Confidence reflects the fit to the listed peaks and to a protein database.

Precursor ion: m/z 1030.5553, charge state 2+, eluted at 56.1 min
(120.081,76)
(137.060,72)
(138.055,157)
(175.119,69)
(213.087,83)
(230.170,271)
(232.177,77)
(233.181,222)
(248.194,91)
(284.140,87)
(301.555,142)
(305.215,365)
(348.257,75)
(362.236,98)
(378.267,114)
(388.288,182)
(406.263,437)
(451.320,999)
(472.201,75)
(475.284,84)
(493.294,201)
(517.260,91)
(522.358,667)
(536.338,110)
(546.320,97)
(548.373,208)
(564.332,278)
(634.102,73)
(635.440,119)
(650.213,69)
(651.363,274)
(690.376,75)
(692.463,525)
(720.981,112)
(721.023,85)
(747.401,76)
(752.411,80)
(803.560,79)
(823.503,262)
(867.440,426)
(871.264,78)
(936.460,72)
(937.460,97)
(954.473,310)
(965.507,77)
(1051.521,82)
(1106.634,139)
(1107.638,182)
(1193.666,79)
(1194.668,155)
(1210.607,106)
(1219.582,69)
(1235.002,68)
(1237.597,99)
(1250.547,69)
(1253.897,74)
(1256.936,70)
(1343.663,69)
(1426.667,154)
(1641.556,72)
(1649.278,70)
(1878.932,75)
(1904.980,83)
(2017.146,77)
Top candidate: [TMTpro]-TSASTDSPWMGLAK[TMTpro] (confidence 99%)
Modifications: a TMTpro tag on the N-terminus and a TMTpro tag on K14
Chemical formula: C78[13C]14H148N18[15N]4O28S
Monoisotopic mass: 2059.0905 Da
Bond coverage: 13 of 13
Source protein: Zinc finger FYVE domain-containing protein 1 (Zfyve1, D4A3T4)
Taxon: Rattus norvegicus
Residues the ladder does not order: none
Labelled peaks:
  451.320 y1
  522.358 y2
  635.440 y3
  692.463 y4
  823.503 y5
  1106.634 y7
  1193.666 y8
  406.263 b1
  493.294 b2
  564.332 b3
  651.363 b4
  752.411 b5
  867.440 b6
  954.473 b7
  1051.521 b8
  1237.597 b9
  475.284 b2-18
  546.320 b3-18
  936.460 b7-18
  1219.582 b9-18
  378.267 a1
  536.338 a3
  284.140 internal PW
  472.201 internal PWMG
  305.215 cleaved tag
  1107.638 y7 iso1

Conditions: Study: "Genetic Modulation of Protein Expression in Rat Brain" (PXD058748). Material from Rattus norvegicus was analysed. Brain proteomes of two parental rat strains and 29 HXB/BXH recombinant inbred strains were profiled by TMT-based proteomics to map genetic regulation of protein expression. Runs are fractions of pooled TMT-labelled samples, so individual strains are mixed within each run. The digest was prepared with trypsin. Spectra were recorded on Orbitrap Fusion using HCD fragmentation.